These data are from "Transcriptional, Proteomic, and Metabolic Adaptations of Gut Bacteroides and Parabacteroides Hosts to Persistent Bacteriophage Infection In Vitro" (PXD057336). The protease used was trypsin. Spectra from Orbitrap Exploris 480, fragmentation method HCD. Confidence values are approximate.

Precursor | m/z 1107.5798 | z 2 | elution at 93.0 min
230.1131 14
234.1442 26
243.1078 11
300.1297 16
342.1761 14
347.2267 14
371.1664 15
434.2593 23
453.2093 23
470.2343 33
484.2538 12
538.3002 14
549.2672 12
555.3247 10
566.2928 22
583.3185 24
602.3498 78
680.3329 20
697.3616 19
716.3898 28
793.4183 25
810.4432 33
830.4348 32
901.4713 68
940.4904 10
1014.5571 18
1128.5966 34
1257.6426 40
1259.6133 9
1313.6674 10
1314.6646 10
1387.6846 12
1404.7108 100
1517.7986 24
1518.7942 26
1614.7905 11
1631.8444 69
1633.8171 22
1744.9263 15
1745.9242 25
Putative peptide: VAGNQINIFENIANNPASLSK
ID confidence: near certain
PTMs: none; Error: +0.5 ppm; Bond coverage: 15 of 20; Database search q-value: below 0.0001; Precursor neutral mass: 2213.145 Da; Order not shown by the fragments: V1-N4, P16-A17, S20-K21
Ions assigned: y13 = 1404.71; y6 = 602.35; y15 = 1631.84; y9 = 901.47; y12 = 1257.64; y11 = 1128.60; b8 = 810.44; b5 = 470.23; y8 = 830.43; y7 = 716.39; y2 = 234.14; y14+i = 1518.79; y16+i = 1745.92; b8-NH3 = 793.42; y14 = 1517.80; b6 = 583.32; b5-NH3 = 453.21; y4 = 434.26; b6-NH3 = 566.29; b7-NH3 = 680.33; b7 = 697.36; y10 = 1014.56; int. GNQ = 300.13; int. AGNQ = 371.17; y16 = 1744.93; y3 = 347.23; b4 = 342.18; y13-NH3 = 1387.68; int. NQ = 243.11; a6 = 555.32; b9-NH3 = 940.49